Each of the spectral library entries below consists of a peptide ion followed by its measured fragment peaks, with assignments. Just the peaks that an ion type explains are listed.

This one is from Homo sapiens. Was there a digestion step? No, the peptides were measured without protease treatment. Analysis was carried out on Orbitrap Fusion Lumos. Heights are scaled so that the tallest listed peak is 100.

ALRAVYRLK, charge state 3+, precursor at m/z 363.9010
-----
112.087 (3) (R-NH3 immonium);
129.102 (30) (y1-H2O);
130.086 (8) (y1-NH3);
136.076 (8) (Y immonium);
147.112 (10) (y1);
157.133 (13) (a2);
171.118 (4) (b3^2);
341.228 (12) (b3);
384.271 (7) (a4);
412.265 (11) (b4);
416.297 (6) (y3);
483.339 (31) (a5);
511.335 (12) (b5);
561.351 (3) (y4-H2O);
562.333 (8) (y4-NH3);
579.361 (32) (y4);
674.399 (4) (b6);
678.429 (6) (y5);
732.441 (4) (y6-NH3);
749.461 (12) (y6);
830.496 (36) (b7);
888.536 (20) (y7-NH3);
905.564 (26) (y7);
1001.623 (39) (y8-NH3);
1018.649 (100) (y8);
1089.685 (35) (prec)
-----
How sure: 99%

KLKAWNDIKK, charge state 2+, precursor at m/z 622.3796
-----
129.102 (12) (y1-H2O);
147.113 (2) (y1);
242.186 (2) (b2);
275.207 (2) (y2);
370.280 (1) (b3);
388.291 (2) (y3);
613.370 (1) (prec-H2O^2);
803.438 (2) (y6);
856.466 (6) (b7);
874.477 (6) (y7);
969.548 (7) (b8);
1002.569 (14) (y8);
1097.640 (8) (b9);
1115.655 (10) (y9);
1243.747 (100) (prec)
-----
How sure: 99%

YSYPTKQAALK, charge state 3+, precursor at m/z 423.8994
-----
129.102 (57) (y1-H2O);
130.086 (4) (y1-NH3);
136.076 (65) (Y immonium);
147.113 (7) (y1);
171.113 (3) (internal PT-CO);
199.107 (3) (internal PT);
223.107 (31) (a2);
251.102 (7) (b2);
257.160 (3) (internal KQ);
260.196 (2) (y2);
327.202 (4) (internal PTK);
380.237 (2) (y7^2);
402.270 (3) (y4);
530.326 (6) (y5);
597.334 (4) (internal PTKQAA);
658.422 (9) (y6);
759.473 (16) (y7);
838.511 (4) (y8-H2O);
856.523 (100) (y8);
1019.589 (11) (y9);
1106.619 (9) (y10)
-----
How sure: 99%

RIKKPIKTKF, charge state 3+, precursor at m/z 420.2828
-----
120.081 (24) (F immonium);
166.086 (14) (y1);
212.138 (3) (internal KT-H2O);
230.150 (7) (internal KT);
254.689 (5) (b4-H2O^2);
255.181 (3) (b4-NH3^2);
270.191 (3) (b2);
294.180 (3) (y2);
303.215 (2) (b5-H2O^2);
339.238 (4) (internal KPI);
358.243 (4) (internal KTK);
368.762 (4) (b6^2);
381.260 (3) (b3-NH3);
395.228 (3) (y3);
398.286 (14) (b3);
414.278 (4) (prec-H2O^3);
440.287 (4) (internal PIKT);
509.356 (6) (b4-NH3);
523.324 (14) (y4);
526.382 (53) (b4);
568.381 (13) (internal PIKTK);
623.434 (9) (b5);
636.405 (7) (y5);
708.526 (2) (a6);
733.459 (49) (y6);
736.518 (5) (b6);
864.610 (19) (b7);
965.660 (13) (b8);
1093.753 (35) (b9);
1258.831 (100) (prec)
-----
How sure: 99%

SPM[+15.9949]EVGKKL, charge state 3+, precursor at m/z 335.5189
-----
132.102 (10) (y1);
157.097 (30) (a2);
185.092 (22) (b2);
243.170 (17) (y2-NH3);
260.196 (57) (y2);
272.694 (18) (y5^2);
306.508 (47) (y8^3);
328.210 (12) (y6-H2O^2);
388.291 (10) (y3);
410.732 (8) (y7^2);
445.312 (41) (y4);
544.380 (26) (y5);
655.415 (10) (y6-H2O);
673.426 (19) (y6);
756.457 (84) (y7-CH4SO);
820.464 (14) (y7);
853.511 (100) (y8-CH4SO);
917.505 (33) (y8)
-----
How sure: 99%